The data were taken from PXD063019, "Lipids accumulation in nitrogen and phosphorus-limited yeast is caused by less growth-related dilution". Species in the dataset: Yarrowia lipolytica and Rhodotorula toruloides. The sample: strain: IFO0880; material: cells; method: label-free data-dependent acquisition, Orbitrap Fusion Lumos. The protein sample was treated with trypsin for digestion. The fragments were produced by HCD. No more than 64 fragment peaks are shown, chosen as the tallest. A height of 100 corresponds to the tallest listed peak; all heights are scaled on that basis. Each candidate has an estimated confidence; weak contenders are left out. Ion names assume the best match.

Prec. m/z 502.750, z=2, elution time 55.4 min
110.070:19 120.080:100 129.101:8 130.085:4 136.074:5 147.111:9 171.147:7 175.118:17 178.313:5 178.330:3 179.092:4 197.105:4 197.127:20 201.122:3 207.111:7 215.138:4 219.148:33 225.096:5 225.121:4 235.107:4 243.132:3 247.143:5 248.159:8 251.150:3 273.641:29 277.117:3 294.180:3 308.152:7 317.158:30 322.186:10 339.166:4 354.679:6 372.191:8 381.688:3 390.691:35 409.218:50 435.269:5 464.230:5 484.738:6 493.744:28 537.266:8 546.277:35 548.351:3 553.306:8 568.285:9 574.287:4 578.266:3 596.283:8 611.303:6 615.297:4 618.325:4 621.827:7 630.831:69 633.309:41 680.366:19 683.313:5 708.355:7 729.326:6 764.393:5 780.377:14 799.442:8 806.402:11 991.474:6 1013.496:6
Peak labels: 175.12: y1 +R, 322.19: y2 +F, 409.22: y3 +S, 546.28: y4 +H, 273.64: y4++, 633.31: y5 +S, 317.16: y5++, 780.38: y6 +F, 390.69: y6++, 225.12: b2 +[Gln->pyro-Glu]-QI, 372.19: b3 +F, 596.28: b5 +SH, 683.31: b6 +S, 615.30: y5-H2O, 308.15: y5-H2O++, 381.69: y6-H2O++, 207.11: b2-H2O, 578.27: b5-H2O, 197.13: a2, 568.29: a5, 493.74: prec-H2O++, 197.11: int(SH-CO), 225.10: int(SH), 235.11: int(FS), 110.07: immonium H, 120.08: immonium F
Suggested sequence: [Gln->pyro-Glu]-QIFSHSFR [0.99]
Modifications: cyclisation to pyroglutamate on the N-terminus
Elemental formula: C47H65N13O12
Bond coverage: 6 of 7
Measured neutral mass: 1003.485 Da
Probably co-isolated: FVLRPGEPFSETK, 3+, precursor 502.94. Ions: 147.11: y1, 247.14: b2, 248.16: y2, 464.23: y4, 611.30: y5, 708.36: y6, 799.44: b7, 991.47: y9